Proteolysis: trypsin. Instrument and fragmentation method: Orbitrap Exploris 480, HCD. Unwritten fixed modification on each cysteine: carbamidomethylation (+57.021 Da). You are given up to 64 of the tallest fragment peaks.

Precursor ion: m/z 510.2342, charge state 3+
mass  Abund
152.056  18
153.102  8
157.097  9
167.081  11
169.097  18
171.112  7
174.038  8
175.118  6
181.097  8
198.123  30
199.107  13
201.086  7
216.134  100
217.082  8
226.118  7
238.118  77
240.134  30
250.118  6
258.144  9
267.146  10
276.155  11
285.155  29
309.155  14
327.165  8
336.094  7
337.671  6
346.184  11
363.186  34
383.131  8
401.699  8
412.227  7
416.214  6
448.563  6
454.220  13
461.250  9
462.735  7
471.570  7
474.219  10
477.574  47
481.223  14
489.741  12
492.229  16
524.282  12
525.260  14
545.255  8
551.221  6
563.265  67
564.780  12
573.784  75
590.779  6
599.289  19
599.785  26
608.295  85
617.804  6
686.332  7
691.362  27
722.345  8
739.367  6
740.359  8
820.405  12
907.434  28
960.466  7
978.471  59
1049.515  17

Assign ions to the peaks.
b2 at 216.134, y12-H3PO4++ at 608.295, y11++ at 573.784, y5 at 563.265, y9 at 978.471, precursor-H3PO4+++ at 477.574, y3 at 363.186, b2-H2O at 198.123, int PAA at 240.134, b3-H3PO4 at 285.155, y8 at 907.434, y6 at 691.362, int PA at 169.097, y10 at 1049.515, y4 at 492.229, y10++ at 525.260, y9-NH3++ at 481.223, b2-NH3 at 199.107, y8++ at 454.220, b6-H3PO4 at 524.282, y9++ at 489.741, y7 at 820.405, y11-H2O++ at 564.780, y2 at 276.155, y6++ at 346.184, y4-H2O at 474.219, y2-H2O at 258.144, y5-H2O at 545.255, int SE at 217.082, y7-H2O++ at 401.699, b3 at 383.131, int PAAS at 327.165, b8-H3PO4 at 740.359, int S[Phospho]PA at 336.094, int AE at 201.086, y9-H2O at 960.466, int ASEK at 416.214, y6-NH3++ at 337.671, b5 at 551.221

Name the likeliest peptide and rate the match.
SKS[Phospho]PAASEKAESEK
Match probability: 0.99
Alternatives: -